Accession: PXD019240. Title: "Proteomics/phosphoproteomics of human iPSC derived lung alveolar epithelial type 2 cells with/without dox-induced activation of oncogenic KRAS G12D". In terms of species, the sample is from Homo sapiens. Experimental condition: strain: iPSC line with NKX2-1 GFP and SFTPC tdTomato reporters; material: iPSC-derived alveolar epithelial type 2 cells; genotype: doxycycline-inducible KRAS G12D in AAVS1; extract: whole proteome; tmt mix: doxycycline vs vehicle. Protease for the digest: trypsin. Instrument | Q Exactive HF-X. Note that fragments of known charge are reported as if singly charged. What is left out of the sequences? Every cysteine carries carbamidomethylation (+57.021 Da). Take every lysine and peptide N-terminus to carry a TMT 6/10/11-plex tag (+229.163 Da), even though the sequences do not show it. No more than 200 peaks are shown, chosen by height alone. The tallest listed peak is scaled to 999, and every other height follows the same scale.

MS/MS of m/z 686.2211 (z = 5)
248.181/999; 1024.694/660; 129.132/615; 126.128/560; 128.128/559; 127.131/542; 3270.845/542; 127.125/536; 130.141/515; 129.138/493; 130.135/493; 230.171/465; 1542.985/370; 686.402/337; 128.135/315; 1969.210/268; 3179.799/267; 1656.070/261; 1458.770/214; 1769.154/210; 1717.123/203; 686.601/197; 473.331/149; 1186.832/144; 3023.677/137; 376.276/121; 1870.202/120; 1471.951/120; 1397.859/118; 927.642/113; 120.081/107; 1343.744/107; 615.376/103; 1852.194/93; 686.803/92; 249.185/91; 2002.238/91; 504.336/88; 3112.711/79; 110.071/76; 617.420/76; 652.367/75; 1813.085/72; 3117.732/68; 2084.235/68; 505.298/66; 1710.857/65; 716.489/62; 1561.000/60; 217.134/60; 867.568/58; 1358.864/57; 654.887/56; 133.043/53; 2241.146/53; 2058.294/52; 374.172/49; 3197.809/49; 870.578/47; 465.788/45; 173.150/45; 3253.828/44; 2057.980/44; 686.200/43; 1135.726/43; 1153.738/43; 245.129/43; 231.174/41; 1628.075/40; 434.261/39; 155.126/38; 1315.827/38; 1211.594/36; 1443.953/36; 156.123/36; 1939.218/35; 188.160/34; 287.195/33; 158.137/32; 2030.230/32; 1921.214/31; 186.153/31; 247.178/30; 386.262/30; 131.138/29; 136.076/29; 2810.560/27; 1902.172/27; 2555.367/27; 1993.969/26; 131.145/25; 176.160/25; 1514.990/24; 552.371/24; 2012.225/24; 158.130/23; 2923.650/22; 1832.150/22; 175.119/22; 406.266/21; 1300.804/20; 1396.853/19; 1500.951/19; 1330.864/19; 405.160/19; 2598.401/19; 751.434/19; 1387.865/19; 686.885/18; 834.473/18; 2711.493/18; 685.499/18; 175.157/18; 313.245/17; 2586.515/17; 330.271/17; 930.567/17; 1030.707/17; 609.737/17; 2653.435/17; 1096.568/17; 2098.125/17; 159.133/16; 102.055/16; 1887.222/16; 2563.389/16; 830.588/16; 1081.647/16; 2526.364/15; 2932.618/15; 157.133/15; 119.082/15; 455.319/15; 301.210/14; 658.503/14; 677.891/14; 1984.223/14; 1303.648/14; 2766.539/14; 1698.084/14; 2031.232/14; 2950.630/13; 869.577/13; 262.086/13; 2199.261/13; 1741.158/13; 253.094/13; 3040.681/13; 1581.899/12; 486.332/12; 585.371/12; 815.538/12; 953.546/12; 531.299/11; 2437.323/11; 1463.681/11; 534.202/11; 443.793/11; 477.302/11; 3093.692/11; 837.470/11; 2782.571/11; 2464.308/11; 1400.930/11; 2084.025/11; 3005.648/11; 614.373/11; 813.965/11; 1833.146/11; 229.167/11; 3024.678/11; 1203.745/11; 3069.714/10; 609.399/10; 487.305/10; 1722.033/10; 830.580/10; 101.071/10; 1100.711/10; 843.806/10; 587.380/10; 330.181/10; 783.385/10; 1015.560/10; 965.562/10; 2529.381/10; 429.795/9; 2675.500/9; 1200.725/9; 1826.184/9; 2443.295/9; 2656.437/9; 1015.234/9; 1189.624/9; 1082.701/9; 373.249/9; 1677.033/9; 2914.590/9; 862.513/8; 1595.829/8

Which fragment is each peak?
1024.694,y(5)
129.132,reporter
126.128,reporter
128.128,reporter
127.131,reporter
127.125,reporter
130.141,reporter
129.138,reporter
130.135,reporter
230.171,cleaved tag
1542.985,b(8)
128.135,reporter
1656.070,b(9)
1769.154,b(10)
473.331,y(2)
376.276,y(1)
1870.202,b(11)
1471.951,b(7)
1397.859,y(8)
927.642,y(4)
120.081,F immonium
1852.194,b(11)-18
2002.238,a(12)
504.336,y(5)-17^2
1358.864,b(6)
133.043,C(cam) immonium
374.172,int(PFE)
465.788,b(4)^2
1135.726,y(6)-18
1153.738,y(6)
231.174,cleaved tag M+1
1628.075,a(9)
1443.953,a(7)
2030.230,b(12)
131.138,reporter
131.145,reporter
1514.990,a(8)
552.371,int(PPK)
2012.225,b(12)-18
1300.804,y(7)
1330.864,a(6)
405.160,int(CPF)
930.567,b(4)
102.055,E immonium
830.588,y(3)
455.319,y(2)-18
658.503,a(2)
2031.232,b(12) M+1
1741.158,a(10)
815.538,b(3)
534.202,int(CPFE)

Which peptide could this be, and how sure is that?
#1 KVEDAKIAILTCPFEPPKPK: 99%